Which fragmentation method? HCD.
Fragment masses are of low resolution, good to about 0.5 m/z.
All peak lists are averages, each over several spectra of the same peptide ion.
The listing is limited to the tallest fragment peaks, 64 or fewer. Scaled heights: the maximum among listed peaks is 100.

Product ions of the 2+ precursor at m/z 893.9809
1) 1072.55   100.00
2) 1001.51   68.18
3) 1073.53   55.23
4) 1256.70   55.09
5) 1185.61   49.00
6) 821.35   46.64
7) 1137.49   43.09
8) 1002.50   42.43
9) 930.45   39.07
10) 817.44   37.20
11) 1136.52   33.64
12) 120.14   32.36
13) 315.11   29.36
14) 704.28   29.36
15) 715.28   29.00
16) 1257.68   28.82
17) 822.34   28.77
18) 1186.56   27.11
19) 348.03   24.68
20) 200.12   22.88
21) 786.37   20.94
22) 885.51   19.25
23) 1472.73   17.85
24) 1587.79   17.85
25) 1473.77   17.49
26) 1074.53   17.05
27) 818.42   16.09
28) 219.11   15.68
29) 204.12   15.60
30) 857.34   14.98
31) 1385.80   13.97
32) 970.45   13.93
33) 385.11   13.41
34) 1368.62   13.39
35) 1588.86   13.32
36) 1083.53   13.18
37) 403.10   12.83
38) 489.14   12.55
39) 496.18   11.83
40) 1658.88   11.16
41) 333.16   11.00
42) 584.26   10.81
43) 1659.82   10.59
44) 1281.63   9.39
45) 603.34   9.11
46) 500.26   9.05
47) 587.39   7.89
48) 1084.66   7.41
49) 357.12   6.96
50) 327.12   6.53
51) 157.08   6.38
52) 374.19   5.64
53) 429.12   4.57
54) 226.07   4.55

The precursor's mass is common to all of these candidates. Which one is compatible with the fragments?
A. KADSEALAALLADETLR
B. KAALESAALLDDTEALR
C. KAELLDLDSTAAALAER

Pick A, KADSEALAALLADETLR.

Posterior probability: 99%
Peak annotations: y1-H2O (157.08) | b2 (200.12) | b3 (315.11) | a4 (374.19) | b4-NH3 (385.11) | b9^2 (429.12) | y4-H2O (500.26) | b6-H2O (584.26) | y6 (704.28) | b7 (715.28) | b8 (786.37) | y7 (817.44) | y7 13C (818.42) | b9 (857.34) | y8 (930.45) | b10 (970.45) | y9 (1001.51) | y9 13C (1002.50) | y10 (1072.55) | y10 13C (1073.53) | b11 (1083.53) | b11 13C (1084.66) | b12-H2O (1136.52) | y11 (1185.61) | y11 13C (1186.56) | y12 (1256.70) | y12 13C (1257.68) | y13-NH3 (1368.62) | y13 (1385.80) | y14 (1472.73) | y14 13C (1473.77) | y15 (1587.79) | y15 13C (1588.86) | y16 (1658.88) | y16 13C (1659.82)